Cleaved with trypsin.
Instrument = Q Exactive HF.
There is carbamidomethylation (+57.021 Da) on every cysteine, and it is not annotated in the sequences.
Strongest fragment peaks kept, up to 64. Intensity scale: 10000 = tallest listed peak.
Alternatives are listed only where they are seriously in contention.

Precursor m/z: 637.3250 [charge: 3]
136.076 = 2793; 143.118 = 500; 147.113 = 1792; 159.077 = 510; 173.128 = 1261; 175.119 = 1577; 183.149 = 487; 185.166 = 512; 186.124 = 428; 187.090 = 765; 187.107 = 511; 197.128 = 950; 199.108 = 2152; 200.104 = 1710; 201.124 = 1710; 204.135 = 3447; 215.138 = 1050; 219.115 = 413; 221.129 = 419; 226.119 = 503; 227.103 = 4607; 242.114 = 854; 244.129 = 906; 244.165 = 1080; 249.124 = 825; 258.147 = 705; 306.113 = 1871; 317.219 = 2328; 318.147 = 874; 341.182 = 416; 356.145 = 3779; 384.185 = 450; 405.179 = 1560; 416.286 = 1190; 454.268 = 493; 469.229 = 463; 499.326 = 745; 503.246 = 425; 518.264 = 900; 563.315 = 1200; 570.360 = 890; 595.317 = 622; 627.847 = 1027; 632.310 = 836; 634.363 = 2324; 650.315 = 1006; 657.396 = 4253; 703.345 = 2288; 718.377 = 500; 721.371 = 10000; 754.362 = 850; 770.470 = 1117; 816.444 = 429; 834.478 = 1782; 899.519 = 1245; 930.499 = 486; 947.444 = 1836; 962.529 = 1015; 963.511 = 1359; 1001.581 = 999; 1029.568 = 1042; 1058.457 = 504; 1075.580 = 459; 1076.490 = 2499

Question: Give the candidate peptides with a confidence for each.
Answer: {"GTDKTFAPEEISAM[+15.9949]VLGK": "99%"}

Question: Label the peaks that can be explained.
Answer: 147.11 is y1 | 159.08 is b2 | 186.12 is y2-H2O | 187.11 is y2-NH3 | 204.14 is y2 | 306.11 is internal SAM[+15.9949] | 317.22 is y3 | 318.15 is internal AM[+15.9949]V | 356.15 is internal PEE | 384.19 is b4-H2O | 405.18 is internal SAM[+15.9949]V | 416.29 is y4 | 469.23 is internal PEEI | 499.33 is y5-CH4SO | 503.25 is b5 | 563.32 is y11-CH4SO++ | 570.36 is y6-CH4SO | 595.32 is y11++ | 632.31 is b6-H2O | 634.36 is y6 | 650.32 is b6 | 657.40 is y7-CH4SO | 703.35 is b7-H2O | 834.48 is y8 | 899.52 is y9-CH4SO | 947.44 is b9 | 963.51 is y9 | 1076.49 is b10

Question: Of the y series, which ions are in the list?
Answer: y1, y2, y3, y4, y6, y8, y9 and y11.